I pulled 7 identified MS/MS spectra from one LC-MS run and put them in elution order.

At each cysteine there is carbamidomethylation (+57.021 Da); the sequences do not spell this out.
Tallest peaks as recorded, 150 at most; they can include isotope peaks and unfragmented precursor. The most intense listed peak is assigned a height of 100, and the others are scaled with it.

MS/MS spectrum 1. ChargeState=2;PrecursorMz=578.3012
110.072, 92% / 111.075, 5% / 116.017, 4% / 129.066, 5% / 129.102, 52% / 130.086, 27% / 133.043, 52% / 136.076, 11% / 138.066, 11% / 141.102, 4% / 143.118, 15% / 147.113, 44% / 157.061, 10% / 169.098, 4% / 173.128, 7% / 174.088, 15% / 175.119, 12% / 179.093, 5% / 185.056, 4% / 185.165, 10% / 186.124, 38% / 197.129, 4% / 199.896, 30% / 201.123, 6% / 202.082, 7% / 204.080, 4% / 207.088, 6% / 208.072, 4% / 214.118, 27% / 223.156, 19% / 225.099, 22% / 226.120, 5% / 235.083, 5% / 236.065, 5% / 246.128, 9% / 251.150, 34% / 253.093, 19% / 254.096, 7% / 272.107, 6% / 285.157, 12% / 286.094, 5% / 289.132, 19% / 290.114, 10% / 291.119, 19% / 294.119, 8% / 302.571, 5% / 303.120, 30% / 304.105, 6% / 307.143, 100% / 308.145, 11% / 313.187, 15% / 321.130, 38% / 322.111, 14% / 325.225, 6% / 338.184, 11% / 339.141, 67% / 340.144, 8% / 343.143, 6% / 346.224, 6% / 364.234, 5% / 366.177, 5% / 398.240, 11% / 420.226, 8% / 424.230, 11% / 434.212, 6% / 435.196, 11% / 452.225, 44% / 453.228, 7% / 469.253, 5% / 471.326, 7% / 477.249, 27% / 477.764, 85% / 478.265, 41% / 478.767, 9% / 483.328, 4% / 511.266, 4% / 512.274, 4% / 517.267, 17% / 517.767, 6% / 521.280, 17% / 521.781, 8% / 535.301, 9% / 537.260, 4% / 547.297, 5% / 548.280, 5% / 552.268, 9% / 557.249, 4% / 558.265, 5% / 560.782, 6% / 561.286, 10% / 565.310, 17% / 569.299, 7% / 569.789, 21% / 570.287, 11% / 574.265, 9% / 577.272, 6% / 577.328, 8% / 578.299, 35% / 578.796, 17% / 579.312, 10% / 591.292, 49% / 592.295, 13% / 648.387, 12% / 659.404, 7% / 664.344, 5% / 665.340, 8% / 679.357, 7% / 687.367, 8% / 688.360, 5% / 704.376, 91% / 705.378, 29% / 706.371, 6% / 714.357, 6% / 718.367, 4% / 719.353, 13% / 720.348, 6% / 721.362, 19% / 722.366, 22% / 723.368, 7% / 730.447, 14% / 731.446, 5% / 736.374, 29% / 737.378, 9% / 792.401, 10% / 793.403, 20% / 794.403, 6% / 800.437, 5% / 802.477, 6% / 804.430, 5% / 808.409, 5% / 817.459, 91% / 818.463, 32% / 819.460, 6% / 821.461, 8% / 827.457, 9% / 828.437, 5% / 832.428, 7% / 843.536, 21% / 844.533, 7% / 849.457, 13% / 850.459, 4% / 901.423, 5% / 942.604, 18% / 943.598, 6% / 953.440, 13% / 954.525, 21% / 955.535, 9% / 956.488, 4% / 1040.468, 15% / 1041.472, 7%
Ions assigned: 147.113 is y1 +K, 307.143 is y2 +C, 420.226 is y3 +L, 477.249 is y4 +G, 591.292 is y5 +N, 704.376 is y6 +I, 817.459 is y7 +L, 954.525 is y8 +H, 477.764 is y8++, 521.280 is y9++ +S, 202.082 is b2 +NS, 339.141 is b3 +H, 452.225 is b4 +L, 565.310 is b5 +I, 679.357 is b6 +N, 736.374 is b7 +G, 849.457 is b8 +L, 129.102 is y1-H2O, 130.086 is y1-NH3, 289.132 is y2-H2O, 290.114 is y2-NH3, 574.265 is y5-NH3, 800.437 is y7-NH3, 469.253 is y8-NH3++, 512.274 is y9-H2O++, 185.056 is b2-NH3, 321.130 is b3-H2O, 322.111 is b3-NH3, 434.212 is b4-H2O, 435.196 is b4-NH3, 547.297 is b5-H2O, 548.280 is b5-NH3, 718.367 is b7-H2O, 719.353 is b7-NH3, 832.428 is b8-NH3, 174.088 is a2, 424.230 is a4, 821.461 is a8, 569.299 is p-H2O++, 569.789 is p-NH3++, 578.299 is p++, 207.088 is int SH-H2O, 223.156 is int HL-CO, 225.099 is int SH, 251.150 is int HL, 285.157 is int ING, 338.184 is int SHL, 364.234 is int HLI, 398.240 is int LING, 110.072 is H immonium, 133.043 is C(cam) immonium, 111.075 is H immonium isotope, 308.145 is y2 isotope, 340.144 is b3 isotope, 453.228 is b4 isotope, 478.265 is y8++ isotope, 478.767 is y8++ 2nd isotope, 521.781 is y9++ isotope, 570.287 is p-NH3++ isotope, 578.796 is p++ isotope, 592.295 is y5 isotope, 705.378 is y6 isotope, 737.378 is b7 isotope, 818.463 is y7 isotope, 819.460 is y7 2nd isotope, 850.459 is b8 isotope, 955.535 is y8 isotope
Putative IDs:
#1 NSHLINGLCK: confident, 99%
Matched intensity: 66%; Source protein: Probable enoyl-CoA hydratase, mitochondrial (GEV33_011823, A0A8J6HAW5)
Another precursor seems to contribute: NVVLASTPVKK, 2+, precursor 578.36. Ions: 214.118 is b2, 313.187 is b3, 471.326 is y4, 659.404 is y6, 730.447 is y7, 942.604 is y9

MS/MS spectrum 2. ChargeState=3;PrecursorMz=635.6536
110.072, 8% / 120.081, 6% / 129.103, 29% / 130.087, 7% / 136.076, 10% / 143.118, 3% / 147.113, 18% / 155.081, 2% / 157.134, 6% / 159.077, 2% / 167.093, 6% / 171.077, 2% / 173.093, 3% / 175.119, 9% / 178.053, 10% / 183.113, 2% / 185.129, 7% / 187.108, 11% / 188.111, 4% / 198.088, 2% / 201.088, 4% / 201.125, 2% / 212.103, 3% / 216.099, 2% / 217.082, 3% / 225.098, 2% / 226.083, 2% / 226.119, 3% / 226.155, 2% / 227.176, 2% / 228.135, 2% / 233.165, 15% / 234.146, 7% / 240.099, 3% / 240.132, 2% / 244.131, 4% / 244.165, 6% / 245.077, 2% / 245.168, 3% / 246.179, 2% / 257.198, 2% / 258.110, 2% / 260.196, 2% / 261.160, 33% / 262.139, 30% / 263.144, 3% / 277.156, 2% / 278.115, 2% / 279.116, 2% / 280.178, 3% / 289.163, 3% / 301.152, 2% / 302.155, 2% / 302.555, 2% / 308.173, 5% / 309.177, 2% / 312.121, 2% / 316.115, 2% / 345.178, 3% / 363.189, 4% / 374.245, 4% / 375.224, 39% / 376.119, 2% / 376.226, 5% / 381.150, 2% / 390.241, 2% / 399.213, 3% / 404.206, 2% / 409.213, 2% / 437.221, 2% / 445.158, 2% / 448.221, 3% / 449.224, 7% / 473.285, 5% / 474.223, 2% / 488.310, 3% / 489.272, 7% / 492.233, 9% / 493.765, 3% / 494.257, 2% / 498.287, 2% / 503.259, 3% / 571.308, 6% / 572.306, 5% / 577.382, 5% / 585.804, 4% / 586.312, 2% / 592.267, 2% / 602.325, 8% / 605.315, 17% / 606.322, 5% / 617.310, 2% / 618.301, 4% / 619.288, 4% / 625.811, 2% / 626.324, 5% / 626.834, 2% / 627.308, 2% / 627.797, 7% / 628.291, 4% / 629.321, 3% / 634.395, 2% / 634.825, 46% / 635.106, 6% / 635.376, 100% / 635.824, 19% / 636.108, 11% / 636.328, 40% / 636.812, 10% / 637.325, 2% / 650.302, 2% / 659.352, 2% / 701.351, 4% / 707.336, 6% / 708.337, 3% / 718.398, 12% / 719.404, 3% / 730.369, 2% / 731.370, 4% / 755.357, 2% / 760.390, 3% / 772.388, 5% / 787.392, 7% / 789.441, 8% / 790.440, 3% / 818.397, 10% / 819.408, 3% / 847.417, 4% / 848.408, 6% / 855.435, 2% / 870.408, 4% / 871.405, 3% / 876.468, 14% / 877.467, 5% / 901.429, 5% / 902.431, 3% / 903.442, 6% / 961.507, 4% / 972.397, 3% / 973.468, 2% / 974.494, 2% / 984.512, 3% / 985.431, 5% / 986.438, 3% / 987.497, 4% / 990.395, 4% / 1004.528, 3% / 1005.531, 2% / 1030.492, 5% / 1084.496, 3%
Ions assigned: 147.113 is y1 +K, 234.146 is y2 +S, 363.189 is y3 +E, 492.233 is y4 +E, 605.315 is y5 +L, 718.398 is y6 +I, 789.441 is y7 +A, 876.468 is y8 +S, 1004.528 is y9 +Q, 257.198 is b2 +KK, 129.103 is b2++, 701.351 is b6, 772.388 is b7 +A, 901.429 is b8 +E, 130.087 is y1-NH3, 345.178 is y3-H2O, 173.093 is y3-H2O++, 474.223 is y4-H2O, 987.497 is y9-NH3, 493.765 is y9-H2O++, 494.257 is y9-NH3++, 755.357 is b7-NH3, 316.115 is int AED, 445.158 is int AEDE, 606.322 is y5 isotope, 719.404 is y6 isotope, 790.440 is y7 isotope, 877.467 is y8 isotope, 902.431 is b8 isotope, 1005.531 is y9 isotope
Putative IDs:
#1 KKAEDEAEQSAILEESK: confident, 99%
Matched intensity: 20%; Source protein: Myosin heavy chain, non-muscle (GEV33_013563, A0A8J6LDN7)

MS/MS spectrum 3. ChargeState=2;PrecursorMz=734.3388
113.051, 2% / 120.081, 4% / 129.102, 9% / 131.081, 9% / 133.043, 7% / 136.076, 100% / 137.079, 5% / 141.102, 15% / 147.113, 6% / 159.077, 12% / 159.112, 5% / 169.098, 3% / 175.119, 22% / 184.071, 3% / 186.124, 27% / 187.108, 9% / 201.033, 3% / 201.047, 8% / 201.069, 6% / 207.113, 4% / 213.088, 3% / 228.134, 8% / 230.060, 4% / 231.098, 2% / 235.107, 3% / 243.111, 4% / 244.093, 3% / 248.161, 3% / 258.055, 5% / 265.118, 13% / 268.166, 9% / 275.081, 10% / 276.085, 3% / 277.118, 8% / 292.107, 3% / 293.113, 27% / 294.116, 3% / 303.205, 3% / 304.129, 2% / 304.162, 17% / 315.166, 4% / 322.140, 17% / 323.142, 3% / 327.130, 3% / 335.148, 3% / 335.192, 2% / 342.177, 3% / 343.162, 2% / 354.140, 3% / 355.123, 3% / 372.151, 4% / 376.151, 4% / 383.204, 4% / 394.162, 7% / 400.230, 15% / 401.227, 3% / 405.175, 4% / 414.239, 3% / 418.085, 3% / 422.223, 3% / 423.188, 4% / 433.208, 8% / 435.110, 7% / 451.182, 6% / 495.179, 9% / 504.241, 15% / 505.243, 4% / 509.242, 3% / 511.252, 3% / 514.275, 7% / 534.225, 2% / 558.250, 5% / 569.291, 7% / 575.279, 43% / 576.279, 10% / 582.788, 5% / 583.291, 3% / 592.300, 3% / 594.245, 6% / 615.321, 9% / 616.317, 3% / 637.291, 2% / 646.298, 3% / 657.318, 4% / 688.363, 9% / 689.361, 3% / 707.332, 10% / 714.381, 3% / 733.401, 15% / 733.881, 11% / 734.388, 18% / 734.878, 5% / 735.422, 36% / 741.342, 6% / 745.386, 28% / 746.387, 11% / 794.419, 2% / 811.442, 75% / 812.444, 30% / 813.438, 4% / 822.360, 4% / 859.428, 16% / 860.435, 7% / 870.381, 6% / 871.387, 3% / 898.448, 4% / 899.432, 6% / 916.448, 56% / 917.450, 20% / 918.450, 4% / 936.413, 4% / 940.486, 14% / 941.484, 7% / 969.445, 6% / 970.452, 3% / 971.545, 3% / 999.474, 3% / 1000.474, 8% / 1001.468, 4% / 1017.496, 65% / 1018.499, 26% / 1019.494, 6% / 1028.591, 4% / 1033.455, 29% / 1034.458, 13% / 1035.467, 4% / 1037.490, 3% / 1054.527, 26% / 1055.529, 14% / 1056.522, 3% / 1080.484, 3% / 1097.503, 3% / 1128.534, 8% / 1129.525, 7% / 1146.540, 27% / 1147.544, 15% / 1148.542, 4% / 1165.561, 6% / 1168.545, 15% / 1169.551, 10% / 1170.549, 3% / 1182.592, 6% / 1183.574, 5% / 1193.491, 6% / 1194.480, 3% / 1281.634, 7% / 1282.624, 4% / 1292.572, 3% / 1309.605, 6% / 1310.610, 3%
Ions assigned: 175.119 is y1 +R, 304.162 is y2 +E, 433.208 is y3 +E, 504.241 is y4 +A, 575.279 is y5 +A, 688.363 is y6 +I, 745.386 is y7 +G, 859.428 is y8 +N, 916.448 is y9 +G, 1017.496 is y10 +T, 1146.540 is y11 +E, 1309.605 is y12 +Y, 159.077 is b2 +SA, 322.140 is b3 +Y, 451.182 is b4 +E, 558.250 is y5-NH3, 1000.474 is y10-NH3, 1128.534 is y11-H2O, 1292.572 is y12-NH3, 646.298 is y12-H2O++, 304.129 is b3-H2O, 534.225 is b5-H2O, 131.081 is a2, 423.188 is a4, 207.113 is int AY-CO, 213.088 is int ET-H2O, 231.098 is int ET, 235.107 is int AY, 265.118 is int YE-CO, 293.113 is int YE, 342.177 is int GNGI, 376.151 is int YET-H2O, 394.162 is int YET, 136.076 is Y immonium, 137.079 is Y immonium isotope, 294.116 is int YE isotope, 323.142 is b3 isotope, 505.243 is y4 isotope, 576.279 is y5 isotope, 689.361 is y6 isotope, 746.387 is y7 isotope, 860.435 is y8 isotope, 917.450 is y9 isotope, 918.450 is y9 2nd isotope, 1018.499 is y10 isotope, 1019.494 is y10 2nd isotope, 1147.544 is y11 isotope, 1148.542 is y11 2nd isotope, 1310.610 is y12 isotope
Putative IDs:
#1 SAYETGNGIAAEER: confident, 99%
Matched intensity: 48%; Source protein: Uncharacterized protein (GEV33_012710, A0A8J6H9U5)

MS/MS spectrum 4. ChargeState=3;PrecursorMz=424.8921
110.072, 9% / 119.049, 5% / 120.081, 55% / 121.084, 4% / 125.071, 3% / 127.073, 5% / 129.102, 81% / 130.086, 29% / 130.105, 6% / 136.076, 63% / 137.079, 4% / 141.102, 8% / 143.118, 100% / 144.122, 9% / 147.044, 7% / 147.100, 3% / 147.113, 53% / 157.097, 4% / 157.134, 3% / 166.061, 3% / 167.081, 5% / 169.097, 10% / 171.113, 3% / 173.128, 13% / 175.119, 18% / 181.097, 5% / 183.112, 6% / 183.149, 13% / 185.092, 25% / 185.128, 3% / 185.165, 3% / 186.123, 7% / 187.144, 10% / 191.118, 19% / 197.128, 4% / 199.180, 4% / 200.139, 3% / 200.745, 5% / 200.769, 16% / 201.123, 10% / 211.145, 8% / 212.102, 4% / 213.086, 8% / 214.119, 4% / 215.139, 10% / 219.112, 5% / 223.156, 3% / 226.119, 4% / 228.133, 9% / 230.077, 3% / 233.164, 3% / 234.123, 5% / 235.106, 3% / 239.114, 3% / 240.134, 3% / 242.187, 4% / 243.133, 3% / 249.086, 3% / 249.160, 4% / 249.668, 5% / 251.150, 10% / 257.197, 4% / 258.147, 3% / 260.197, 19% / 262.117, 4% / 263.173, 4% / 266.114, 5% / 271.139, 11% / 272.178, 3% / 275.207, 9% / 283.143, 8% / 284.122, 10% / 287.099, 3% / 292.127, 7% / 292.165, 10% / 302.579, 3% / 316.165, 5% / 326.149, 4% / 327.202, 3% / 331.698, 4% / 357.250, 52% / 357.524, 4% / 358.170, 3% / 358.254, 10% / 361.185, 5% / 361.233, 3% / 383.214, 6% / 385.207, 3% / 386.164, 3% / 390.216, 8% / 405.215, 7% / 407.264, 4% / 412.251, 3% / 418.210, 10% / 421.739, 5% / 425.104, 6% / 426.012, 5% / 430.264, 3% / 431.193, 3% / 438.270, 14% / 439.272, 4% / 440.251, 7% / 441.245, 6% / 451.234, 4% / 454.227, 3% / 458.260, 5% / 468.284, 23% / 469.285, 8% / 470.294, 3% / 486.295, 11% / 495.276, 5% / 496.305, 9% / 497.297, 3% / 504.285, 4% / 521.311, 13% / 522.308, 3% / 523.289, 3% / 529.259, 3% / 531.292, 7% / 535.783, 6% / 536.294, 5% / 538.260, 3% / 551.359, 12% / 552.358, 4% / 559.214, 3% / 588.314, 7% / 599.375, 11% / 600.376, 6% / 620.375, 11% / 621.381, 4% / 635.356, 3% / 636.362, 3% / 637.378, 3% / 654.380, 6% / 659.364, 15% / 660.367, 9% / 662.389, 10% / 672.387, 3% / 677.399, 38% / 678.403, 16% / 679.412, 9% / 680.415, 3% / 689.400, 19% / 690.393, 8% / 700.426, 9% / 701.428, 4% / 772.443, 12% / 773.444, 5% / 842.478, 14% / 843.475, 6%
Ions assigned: 147.113 is y1 +K, 275.207 is y2 +K, 438.270 is y3 +Y, 551.359 is y4 +L, 842.478 is y6 +YQ, 421.739 is y6++, 495.276 is y7++ +F, 213.086 is b2 +DP, 284.122 is b3 +A, 431.193 is b4 +F, 129.102 is y1-H2O, 130.086 is y1-NH3, 257.197 is y2-H2O, 662.389 is y5-NH3, 331.698 is y5-NH3++, 266.114 is b3-H2O, 185.092 is a2, 316.165 is int PAF, 405.215 is int YQL, 120.081 is F immonium, 136.076 is Y immonium, 121.084 is F immonium isotope, 130.105 is y1-H2O isotope, 137.079 is Y immonium isotope, 439.272 is y3 isotope, 552.358 is y4 isotope, 843.475 is y6 isotope
Putative IDs:
#1 DPAFYQLYKK: confident, 99%
Matched intensity: 32%
Another precursor seems to contribute: IKDLTTLEPLK, 3+, precursor 424.26. Ions: 242.187 is b2, 260.197 is y2, 357.250 is y3, 470.294 is b4, 486.295 is y4, 599.375 is y5, 672.387 is b6, 700.426 is y6

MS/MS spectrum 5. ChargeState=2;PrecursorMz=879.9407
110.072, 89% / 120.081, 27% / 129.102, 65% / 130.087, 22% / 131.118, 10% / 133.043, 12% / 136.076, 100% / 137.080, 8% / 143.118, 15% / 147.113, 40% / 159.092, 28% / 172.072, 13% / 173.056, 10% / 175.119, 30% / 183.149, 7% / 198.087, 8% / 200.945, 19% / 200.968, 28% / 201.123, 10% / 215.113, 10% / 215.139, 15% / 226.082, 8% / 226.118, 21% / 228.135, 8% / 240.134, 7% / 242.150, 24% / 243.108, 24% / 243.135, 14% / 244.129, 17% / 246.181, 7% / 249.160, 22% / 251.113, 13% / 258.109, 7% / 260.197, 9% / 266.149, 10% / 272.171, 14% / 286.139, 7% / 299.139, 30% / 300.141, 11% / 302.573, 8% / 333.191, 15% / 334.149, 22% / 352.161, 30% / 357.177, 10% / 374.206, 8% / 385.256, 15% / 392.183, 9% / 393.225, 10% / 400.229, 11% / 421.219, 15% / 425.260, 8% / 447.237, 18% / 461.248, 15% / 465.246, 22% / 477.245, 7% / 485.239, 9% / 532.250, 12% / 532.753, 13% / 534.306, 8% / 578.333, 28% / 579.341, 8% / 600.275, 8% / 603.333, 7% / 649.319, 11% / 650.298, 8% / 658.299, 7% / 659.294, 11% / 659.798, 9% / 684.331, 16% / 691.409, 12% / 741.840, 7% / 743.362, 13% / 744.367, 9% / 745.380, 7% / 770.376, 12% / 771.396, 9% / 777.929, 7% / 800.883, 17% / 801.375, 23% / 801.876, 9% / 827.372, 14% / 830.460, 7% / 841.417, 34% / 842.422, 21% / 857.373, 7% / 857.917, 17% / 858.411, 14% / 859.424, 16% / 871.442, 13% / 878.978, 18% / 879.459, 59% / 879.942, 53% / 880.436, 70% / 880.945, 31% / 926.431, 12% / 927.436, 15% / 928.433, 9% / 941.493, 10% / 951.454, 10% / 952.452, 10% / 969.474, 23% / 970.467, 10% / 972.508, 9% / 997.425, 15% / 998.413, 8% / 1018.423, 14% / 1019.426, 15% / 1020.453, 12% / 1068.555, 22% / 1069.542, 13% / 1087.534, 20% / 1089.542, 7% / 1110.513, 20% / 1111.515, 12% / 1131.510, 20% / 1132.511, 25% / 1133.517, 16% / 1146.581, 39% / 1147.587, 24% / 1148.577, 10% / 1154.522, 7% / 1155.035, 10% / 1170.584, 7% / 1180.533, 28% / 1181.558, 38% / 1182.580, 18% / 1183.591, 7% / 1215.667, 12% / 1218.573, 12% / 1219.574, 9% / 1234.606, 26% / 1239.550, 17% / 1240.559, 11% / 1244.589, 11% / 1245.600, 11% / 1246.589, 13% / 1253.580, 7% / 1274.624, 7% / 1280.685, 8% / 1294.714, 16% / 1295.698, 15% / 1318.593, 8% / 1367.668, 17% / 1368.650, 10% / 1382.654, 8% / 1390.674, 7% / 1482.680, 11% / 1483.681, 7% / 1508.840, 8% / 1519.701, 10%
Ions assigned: 147.113 is y1 +K, 260.197 is y2 +I, 603.333 is y5 +DDI, 830.460 is y7 +NL, 1146.581 is y10 +GMQ, 243.135 is b2 +IE, 357.177 is b3 +N, 485.239 is b4 +Q, 129.102 is y1-H2O, 130.087 is y1-NH3, 941.493 is y8-NH3, 215.139 is a2, 879.942 is p++, 880.436 is p++ isotope, 880.945 is p++ 2nd isotope, 1147.587 is y10 isotope
Putative IDs:
#1 IENQQGMQNLDDIIK: probable, 90%
Matched intensity: 17%; Source protein: Pyruvate kinase (GEV33_008774, A0A8J6HG43)

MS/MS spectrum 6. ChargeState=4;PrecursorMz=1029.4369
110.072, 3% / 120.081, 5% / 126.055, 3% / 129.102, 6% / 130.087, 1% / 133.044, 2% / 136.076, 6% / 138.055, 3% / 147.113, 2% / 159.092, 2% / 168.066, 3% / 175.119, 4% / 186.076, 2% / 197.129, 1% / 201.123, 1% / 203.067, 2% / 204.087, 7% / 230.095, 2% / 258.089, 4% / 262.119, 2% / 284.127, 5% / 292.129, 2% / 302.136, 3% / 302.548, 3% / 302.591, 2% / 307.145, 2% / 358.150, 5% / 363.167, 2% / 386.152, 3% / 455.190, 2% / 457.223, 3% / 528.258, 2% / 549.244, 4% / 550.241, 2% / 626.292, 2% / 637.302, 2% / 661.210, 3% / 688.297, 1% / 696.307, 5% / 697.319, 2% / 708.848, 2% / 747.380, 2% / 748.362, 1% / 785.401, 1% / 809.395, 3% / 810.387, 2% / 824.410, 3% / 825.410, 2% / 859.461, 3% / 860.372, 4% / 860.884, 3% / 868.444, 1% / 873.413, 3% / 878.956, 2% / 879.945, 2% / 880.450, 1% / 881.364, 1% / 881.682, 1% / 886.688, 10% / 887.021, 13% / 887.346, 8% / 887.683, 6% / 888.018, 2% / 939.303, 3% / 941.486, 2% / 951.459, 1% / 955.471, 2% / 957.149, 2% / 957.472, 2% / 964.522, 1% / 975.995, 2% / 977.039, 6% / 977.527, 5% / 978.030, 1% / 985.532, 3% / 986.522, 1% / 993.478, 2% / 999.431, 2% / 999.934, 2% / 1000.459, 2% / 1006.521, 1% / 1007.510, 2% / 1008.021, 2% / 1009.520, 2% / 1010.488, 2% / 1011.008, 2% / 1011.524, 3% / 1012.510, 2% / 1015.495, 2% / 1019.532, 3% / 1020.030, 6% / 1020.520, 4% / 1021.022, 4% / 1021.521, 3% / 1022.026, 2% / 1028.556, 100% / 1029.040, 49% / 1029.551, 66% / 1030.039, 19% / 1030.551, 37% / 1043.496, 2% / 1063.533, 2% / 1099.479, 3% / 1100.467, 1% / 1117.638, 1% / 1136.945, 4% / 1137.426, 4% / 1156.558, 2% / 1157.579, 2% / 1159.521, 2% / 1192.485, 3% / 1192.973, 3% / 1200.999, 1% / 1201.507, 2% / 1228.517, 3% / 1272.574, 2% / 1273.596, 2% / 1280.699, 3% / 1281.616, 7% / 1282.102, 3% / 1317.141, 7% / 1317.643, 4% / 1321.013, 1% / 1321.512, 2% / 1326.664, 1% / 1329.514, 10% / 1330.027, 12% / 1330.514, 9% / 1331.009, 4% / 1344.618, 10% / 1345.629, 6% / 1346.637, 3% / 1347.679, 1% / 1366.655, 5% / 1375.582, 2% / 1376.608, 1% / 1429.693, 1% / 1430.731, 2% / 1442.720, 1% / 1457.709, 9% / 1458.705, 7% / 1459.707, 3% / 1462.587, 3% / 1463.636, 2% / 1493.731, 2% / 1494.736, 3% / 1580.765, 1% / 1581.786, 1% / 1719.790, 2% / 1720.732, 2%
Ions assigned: 147.113 is y1 +K, 307.145 is y2 +C, 549.244 is y5 +GGQ, 696.307 is y6 +F, 824.410 is y7 +K, 1099.479 is y9 +CD, 1228.517 is y10 +E, 1375.582 is y11 +F, 688.297 is y11++, 1462.587 is y12 +S, 860.372 is y15++ +GSL, 999.431 is y17++ +YD, 1136.945 is y19++ +CD, 1200.999 is y20++ +Q, 1329.514 is y22++ +PC, 886.688 is y22+++, 203.067 is b2 +DS, 302.136 is b3 +V, 1015.495 is b10, 1273.596 is b13 +NSG, 637.302 is b13++, 1344.618 is b14 +A, 1457.709 is b15 +L, 129.102 is y1-H2O, 130.087 is y1-NH3, 1192.485 is y20-NH3++, 1321.013 is y22-NH3++, 284.127 is b3-H2O, 262.119 is int FGG, 386.152 is int PCQ, 661.210 is int PCQCD, 110.072 is H immonium, 120.081 is F immonium, 133.044 is C(cam) immonium, 136.076 is Y immonium, 825.410 is y7 isotope, 887.021 is y22+++ isotope, 999.934 is y17++ isotope, 1201.507 is y20++ isotope, 1321.512 is y22-NH3++ isotope, 1345.629 is b14 isotope, 1346.637 is b14 2nd isotope, 1458.705 is b15 isotope, 1459.707 is b15 2nd isotope
Putative IDs:
#1 DSVFSITAGHNSGALPCQCDYDGSLSFECDKFGGQCK: confident, 99%
Matched intensity: 24%; Source protein: Laminin subunit alpha (GEV33_008053, A0A8J6HHA1)

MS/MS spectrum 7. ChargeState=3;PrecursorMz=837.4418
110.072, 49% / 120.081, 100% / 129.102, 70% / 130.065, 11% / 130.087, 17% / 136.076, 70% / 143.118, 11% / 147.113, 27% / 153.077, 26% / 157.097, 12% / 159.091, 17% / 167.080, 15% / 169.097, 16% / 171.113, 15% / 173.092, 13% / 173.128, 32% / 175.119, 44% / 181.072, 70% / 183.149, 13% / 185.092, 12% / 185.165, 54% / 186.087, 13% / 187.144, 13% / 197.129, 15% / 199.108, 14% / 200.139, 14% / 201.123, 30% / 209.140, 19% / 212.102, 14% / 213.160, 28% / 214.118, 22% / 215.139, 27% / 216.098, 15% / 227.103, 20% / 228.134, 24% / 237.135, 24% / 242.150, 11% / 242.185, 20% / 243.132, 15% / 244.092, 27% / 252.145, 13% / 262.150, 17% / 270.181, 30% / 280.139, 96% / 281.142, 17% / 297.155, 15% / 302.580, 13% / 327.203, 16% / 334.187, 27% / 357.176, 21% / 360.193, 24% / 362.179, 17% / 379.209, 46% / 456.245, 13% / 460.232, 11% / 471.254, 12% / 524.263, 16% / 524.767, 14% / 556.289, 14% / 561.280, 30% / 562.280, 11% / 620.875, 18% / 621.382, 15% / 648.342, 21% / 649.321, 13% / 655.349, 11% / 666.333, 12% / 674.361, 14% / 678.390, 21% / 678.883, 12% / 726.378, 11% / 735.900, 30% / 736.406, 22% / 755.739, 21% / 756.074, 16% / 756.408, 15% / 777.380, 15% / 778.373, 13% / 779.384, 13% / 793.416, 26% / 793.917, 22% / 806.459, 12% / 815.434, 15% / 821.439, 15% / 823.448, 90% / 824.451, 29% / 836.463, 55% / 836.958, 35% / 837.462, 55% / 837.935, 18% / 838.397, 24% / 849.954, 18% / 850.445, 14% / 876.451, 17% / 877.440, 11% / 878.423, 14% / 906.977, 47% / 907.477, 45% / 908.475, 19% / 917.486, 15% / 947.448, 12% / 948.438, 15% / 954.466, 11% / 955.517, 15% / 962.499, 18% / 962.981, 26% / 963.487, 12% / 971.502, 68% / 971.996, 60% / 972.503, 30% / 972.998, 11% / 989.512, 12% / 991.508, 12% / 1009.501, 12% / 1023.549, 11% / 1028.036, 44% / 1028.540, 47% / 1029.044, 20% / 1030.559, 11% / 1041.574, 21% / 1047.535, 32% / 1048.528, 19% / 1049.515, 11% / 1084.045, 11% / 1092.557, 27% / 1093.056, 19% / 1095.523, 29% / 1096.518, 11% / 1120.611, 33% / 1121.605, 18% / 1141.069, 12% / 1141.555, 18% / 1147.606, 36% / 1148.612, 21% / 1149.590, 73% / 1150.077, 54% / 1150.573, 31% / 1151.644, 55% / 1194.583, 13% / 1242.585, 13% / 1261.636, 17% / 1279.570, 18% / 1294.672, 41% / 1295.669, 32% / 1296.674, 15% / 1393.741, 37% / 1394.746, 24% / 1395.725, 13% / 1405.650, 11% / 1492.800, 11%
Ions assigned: 175.119 is y1 +R, 620.875 is y10++, 678.390 is y11++ +D, 735.900 is y12++ +D, 793.416 is y13++ +D, 849.954 is y14++ +I, 906.977 is y15++ +N, 971.502 is y16++ +E, 1028.036 is y17++ +L, 1092.557 is y18++ +E, 1149.590 is y19++ +N, 213.160 is b2 +VL, 327.203 is b3 +N, 456.245 is b4 +E, 962.499 is y16-H2O++, 962.981 is y16-NH3++, 1141.069 is y19-NH3++, 947.448 is b16-H2O++, 185.165 is a2, 357.176 is int LNE, 621.382 is y10++ isotope, 736.406 is y12++ isotope, 793.917 is y13++ isotope, 907.477 is y15++ isotope, 963.487 is y16-NH3++ isotope, 971.996 is y16++ isotope, 972.503 is y16++ 2nd isotope, 972.998 is y16++ 3rd isotope, 1028.540 is y17++ isotope, 1029.044 is y17++ 2nd isotope, 1093.056 is y18++ isotope
Putative IDs:
#1 VLNELENIDDDLERENIVIVR: confident, 99%
Matched intensity: 25%; Source protein: Thioredoxin domain-containing protein (GEV33_003083, A0A8J6HQD5)

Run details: The biological source of the sample is Tenebrio molitor. The study profiles the proteomes of adult yellow mealworm gonads to follow reproductive ageing. Ovaries and testes were taken from one eclosion cohort at 1, 20 and 50 days after eclosion: newly emerged adults, peak oviposition and post-peak. Conditions of this sample: material: ovary; time: 1 days post-eclosion. Protease used: trypsin. Mass spectrometer: Q Exactive HF. Fragmentation method: HCD.